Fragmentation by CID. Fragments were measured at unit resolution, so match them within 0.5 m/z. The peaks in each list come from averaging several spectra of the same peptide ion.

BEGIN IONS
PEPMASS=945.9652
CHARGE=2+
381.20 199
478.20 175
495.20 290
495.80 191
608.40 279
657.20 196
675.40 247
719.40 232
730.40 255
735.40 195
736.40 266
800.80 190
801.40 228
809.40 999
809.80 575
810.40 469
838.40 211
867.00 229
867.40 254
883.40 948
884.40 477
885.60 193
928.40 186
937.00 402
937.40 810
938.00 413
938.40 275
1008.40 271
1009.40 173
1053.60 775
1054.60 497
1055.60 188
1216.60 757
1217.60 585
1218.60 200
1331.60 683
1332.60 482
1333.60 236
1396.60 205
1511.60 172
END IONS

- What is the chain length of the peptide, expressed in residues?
  The peptide is 17 residues long.

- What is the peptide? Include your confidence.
  #1 SADTGKDYGIFQINSFK [99%]

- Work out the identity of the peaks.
    381.20 y(3)+
  478.20 y(4)-NH3+
  495.20 y(4)+
  608.40 y(5)+
  657.20 b(7)-H2O+
  675.40 b(7)+
  719.40 y(6)-NH3+
  730.40 y(12)++
  736.40 y(6)+
  809.40 y(14)++
  838.40 b(8)+
  867.00 y(15)++
  883.40 y(7)+
  884.40 y(7)+ isotope
  937.40 prec-H2O++
  1008.40 b(10)+
  1009.40 b(10)+ isotope
  1053.60 y(9)+
  1054.60 y(9)+ isotope
  1216.60 y(10)+
  1217.60 y(10)+ isotope
  1331.60 y(11)+
  1332.60 y(11)+ isotope
  1396.60 b(13)+

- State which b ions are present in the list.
  b7, b8, b10 and b13.

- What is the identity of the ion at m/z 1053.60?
  For m/z 1053.60, the assignment is y(9)+: the last 9 residues (GIFQINSFK), charge 1+.

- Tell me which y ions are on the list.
  y3, y4, y5, y6, y7, y9, y10, y11, y12, y14 and y15.